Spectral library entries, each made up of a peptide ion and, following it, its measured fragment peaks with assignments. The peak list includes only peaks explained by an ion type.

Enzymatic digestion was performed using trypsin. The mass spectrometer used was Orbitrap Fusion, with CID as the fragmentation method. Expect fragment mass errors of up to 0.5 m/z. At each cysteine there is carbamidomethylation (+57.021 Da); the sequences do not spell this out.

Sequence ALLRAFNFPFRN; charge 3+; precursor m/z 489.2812
185.13, 67 "b2"
267.25, 271 "y4^2+"
393.80, 101 "b7^2+"
436.13, 172 "y3"
467.42, 456 "b8^2+"
471.13, 125 "y7^2+"
533.28, 1000 "y4"
534.26, 199 "y4 M+1"
641.55, 260 "y10^2+"
672.54, 45 "b6"
680.33, 60 "y5"
786.57, 132 "b7"
787.53, 59 "b7 M+1"
933.60, 93 "b8"
934.62, 61 "b8 M+1"
Probability: 0.99

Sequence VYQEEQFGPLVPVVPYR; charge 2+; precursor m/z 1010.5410
435.28, 195 "y3"
436.26, 45 "y3 M+1"
534.23, 85 "y4"
535.25, 24 "y4 M+1"
649.29, 15 "b5"
730.47, 1000 "y6"
731.45, 385 "y6 M+1"
777.42, 39 "b6"
778.33, 18 "b6 M+1"
829.67, 52 "y7"
907.33, 18 "b7-17"
924.47, 57 "b7"
925.44, 33 "b7 M+1"
981.43, 52 "b8"
1039.71, 60 "y9"
1096.77, 92 "y10"
1191.66, 25 "b10"
1243.73, 32 "y11"
1272.71, 17 "b11-18"
1273.59, 23 "b11-17"
1290.63, 436 "b11"
1291.67, 442 "b11 M+1"
1486.74, 37 "b13"
1585.79, 73 "b14"
Probability: 0.99

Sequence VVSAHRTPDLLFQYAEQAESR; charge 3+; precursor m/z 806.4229
262.12, 118 "y2"
462.20, 189 "y4"
538.96, 220 "b10^2+"
590.35, 273 "y5"
595.56, 567 "b11^2+"
669.09, 505 "b12^2+"
719.31, 362 "y6"
720.36, 179 "y6 M+1"
733.12, 1000 "b13^2+"
785.42, 135 "y13^2+"
790.38, 620 "y7"
791.44, 302 "y7 M+1"
850.11, 332 "b15^2+"
914.63, 149 "b16^2+"
953.44, 600 "y8"
954.41, 284 "y8 M+1"
1031.25, 221 "y17^2+"
1078.79, 324 "b19^2+"
1189.75, 141 "b11"
1190.74, 125 "b11 M+1"
1228.56, 174 "y10"
Probability: 0.99